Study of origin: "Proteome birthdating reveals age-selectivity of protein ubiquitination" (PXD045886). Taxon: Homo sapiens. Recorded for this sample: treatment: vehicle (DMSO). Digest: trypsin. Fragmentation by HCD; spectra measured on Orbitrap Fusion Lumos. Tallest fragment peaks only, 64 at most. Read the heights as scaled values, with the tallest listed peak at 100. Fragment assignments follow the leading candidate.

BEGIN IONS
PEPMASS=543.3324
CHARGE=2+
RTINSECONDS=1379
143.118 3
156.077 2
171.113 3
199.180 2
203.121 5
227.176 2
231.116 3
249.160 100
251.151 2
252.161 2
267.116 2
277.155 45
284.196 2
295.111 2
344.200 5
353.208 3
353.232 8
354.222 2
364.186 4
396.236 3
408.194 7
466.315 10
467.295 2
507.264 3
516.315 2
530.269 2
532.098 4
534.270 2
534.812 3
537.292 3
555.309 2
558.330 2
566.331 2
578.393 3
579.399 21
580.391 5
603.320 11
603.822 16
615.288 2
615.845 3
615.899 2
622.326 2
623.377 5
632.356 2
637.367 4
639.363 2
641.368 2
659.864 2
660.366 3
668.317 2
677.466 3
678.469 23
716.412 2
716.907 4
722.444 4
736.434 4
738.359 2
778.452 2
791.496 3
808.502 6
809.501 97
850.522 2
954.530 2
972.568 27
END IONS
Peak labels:
199.180,int LI-CO
203.121,int MV-CO
227.176,int LI
231.116,int MV
249.160,a2
267.116,int YM-CO
277.155,b2
295.111,int YM
344.200,int MVL
353.232,y3
408.194,b3
466.315,y4
507.264,b4
534.812,precursor-NH3++
579.399,y5
678.469,y6
791.496,y7-H2O
809.501,y7
972.568,y8
Interpretation: LYMVLITTK[+4.0251]
How sure: secure, 99%
Next best: -
Elemental formula: C51H84[2H]4N10O13S
Calculated monoisotopic mass: 1084.6504 Da
Precursor error: -0.2 ppm
Matched intensity: 72%
Cleavages seen: 6 of 8
Protein: Coatomer subunit delta (ARCN1, P48444)
Location: 64-72
Organism: Homo sapiens
Neutral mass: 1084.650 Da
Stretches of unproven order: T7-K9